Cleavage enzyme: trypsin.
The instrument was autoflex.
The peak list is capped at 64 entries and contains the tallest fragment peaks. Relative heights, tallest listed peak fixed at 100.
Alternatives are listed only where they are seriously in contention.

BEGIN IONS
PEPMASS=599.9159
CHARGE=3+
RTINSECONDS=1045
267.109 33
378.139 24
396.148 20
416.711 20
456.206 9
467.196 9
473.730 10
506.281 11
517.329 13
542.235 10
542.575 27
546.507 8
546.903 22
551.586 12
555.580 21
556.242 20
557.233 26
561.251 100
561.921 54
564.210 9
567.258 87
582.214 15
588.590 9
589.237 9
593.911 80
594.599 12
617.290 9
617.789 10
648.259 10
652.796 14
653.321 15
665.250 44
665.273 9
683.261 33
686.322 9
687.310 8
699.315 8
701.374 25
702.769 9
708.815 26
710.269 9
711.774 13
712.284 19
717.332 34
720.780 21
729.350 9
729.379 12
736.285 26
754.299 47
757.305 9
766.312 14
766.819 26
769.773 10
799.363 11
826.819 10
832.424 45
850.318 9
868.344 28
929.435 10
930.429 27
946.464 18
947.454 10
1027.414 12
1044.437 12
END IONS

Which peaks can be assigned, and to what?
{"y4": 517.329, "y6": 799.363, "y8": 1044.437, "y13++": 766.312, "b2": 267.109, "b3": 396.148, "b4": 467.196, "b5": 582.214, "b6": 683.261, "b7": 754.299, "b8": 868.344, "b13++": 769.773, "y6-H3PO4": 701.374, "y7-H3PO4": 832.424, "y7-H3PO4++": 416.711, "y8-H3PO4": 946.464, "y8-NH3": 1027.414, "y8-H3PO4++": 473.730, "y11-H3PO4++": 617.290, "y13-H3PO4++": 717.332, "y13-H2O++": 757.305, "b3-H2O": 378.139, "b5-H2O": 564.210, "b6-H2O": 665.250, "b7-H2O": 736.285, "b8-H2O": 850.318, "b13-H3PO4++": 720.780, "parent-H3PO4+++": 567.258, "parent-H2O+++": 593.911, "y11-H3PO4++ iso1": 617.789}

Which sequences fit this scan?
EHEADTANMS(+79.97)DKELK - 0.98

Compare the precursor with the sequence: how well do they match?
The error is -1.6 ppm, given a calculated m/z of 599.9169.

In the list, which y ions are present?
y4, y6, y8 and y13.